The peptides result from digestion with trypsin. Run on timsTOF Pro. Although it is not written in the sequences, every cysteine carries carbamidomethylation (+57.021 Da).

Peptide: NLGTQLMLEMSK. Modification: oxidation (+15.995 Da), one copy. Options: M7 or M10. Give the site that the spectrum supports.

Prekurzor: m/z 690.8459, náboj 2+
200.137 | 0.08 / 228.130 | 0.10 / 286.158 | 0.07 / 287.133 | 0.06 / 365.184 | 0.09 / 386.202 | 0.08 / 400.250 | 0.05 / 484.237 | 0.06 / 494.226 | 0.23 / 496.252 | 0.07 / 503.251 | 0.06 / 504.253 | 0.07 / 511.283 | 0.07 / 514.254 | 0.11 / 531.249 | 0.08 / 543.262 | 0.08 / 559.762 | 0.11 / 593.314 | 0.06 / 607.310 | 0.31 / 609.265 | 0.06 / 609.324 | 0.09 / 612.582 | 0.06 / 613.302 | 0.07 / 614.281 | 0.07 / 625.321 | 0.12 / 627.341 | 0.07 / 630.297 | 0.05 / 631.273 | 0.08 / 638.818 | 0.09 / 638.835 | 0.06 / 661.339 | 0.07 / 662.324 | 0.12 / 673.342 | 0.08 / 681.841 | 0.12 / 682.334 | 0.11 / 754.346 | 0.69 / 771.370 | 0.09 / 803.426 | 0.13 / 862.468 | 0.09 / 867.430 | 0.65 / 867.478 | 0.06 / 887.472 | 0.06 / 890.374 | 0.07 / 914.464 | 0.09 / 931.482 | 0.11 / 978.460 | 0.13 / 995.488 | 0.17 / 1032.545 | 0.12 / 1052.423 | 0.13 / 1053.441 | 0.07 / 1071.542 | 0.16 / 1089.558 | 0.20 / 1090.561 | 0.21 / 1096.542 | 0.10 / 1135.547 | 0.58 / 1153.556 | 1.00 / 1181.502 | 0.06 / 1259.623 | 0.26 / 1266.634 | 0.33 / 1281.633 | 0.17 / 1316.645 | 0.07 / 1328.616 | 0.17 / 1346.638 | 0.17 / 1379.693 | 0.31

Evidence: y3 at 365.184, y4 at 494.226 and y5 at 607.310. Fits M7. Does not fit M10. Localized to M7: NLGTQLM(+15.99)LEMSK.

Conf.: 0.99
Fragment matches:
1153.556 → y10
754.346 → y6
867.430 → y7
1135.547 → y10-H2O
1266.634 → y11
607.310 → y5
494.226 → y4
1090.561 → y10-CH4SO iso1
1089.558 → y10-CH4SO
995.488 → y8
978.460 → y8-NH3
803.426 → y7-CH4SO
681.841 → precursor-H2O++
682.334 → precursor-NH3++
1096.542 → y9
365.184 → y3
386.202 → b4
200.137 → a2
627.341 → b6
496.252 → b5-H2O
887.472 → b8
287.133 → GTQ internal
503.251 → LM(+15.99)LE internal